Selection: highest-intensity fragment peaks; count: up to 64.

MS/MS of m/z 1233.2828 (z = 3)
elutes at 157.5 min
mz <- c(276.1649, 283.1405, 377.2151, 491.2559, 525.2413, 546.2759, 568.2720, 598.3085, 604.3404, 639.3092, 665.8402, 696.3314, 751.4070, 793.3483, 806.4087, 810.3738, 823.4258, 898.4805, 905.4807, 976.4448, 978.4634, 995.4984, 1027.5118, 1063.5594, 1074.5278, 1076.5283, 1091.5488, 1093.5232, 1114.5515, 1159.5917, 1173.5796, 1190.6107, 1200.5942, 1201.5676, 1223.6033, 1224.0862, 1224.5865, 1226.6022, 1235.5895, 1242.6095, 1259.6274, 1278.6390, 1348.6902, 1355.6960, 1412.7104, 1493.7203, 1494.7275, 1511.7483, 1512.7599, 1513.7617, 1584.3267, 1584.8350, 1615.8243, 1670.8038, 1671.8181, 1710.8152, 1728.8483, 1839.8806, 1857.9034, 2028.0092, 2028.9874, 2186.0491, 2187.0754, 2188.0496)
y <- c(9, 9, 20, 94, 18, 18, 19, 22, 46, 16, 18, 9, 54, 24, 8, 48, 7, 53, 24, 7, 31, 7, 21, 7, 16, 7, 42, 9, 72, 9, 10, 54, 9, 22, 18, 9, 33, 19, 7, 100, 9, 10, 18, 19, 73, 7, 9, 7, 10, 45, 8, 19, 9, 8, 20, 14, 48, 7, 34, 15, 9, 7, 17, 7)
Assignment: VGEPGQAGNPALVSAYGTGLEGGTTGIQSEFFINTTR at M+1, probability 90%
Modifications: none
Molecular formula: C161H250N44O56
From protein: Filamin-B (FLNB, O75369)
Species: Homo sapiens
Precursor neutral mass: 3696.827 Da (M+1 peak)
Stretches of unproven order: V1-Q6, P10-A11, S14-A15, G17-T18, G19-L20, G23-T24, T36-R37
Peak identities: {"276.1649": "y2", "377.2151": "y3", "491.2559": "y4", "604.3404": "y5", "751.4070": "y6", "898.4805": "y7", "1027.5118": "y8", "1114.5515": "y9", "1242.6095": "y10", "1355.6960": "y11", "1412.7104": "y12", "1513.7617": "y13", "1671.8181": "y15", "1728.8483": "y16", "1857.9034": "y17", "2028.0092": "y19", "2186.0491": "y21", "1093.5232": "y21 2+", "568.2720": "b6", "639.3092": "b7", "696.3314": "b8", "810.3738": "b9", "978.4634": "b11", "1091.5488": "b12", "1190.6107": "b13", "1348.6902": "b15", "1511.7483": "b16", "1224.5865": "y10-H2O", "1839.8806": "y17-H2O", "1201.5676": "y23-H2O 2+", "793.3483": "b9-NH3", "1074.5278": "b12-NH3", "1173.5796": "b13-NH3", "1259.6274": "b14-H2O", "1493.7203": "b16-H2O", "1494.7275": "b16-NH3", "283.1405": "int. PGQ", "525.2413": "int. PGQAGN", "1512.7599": "b16 iso1"}

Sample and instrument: The sample originates from Homo sapiens. Digested with trypsin. The method of fragmentation was HCD.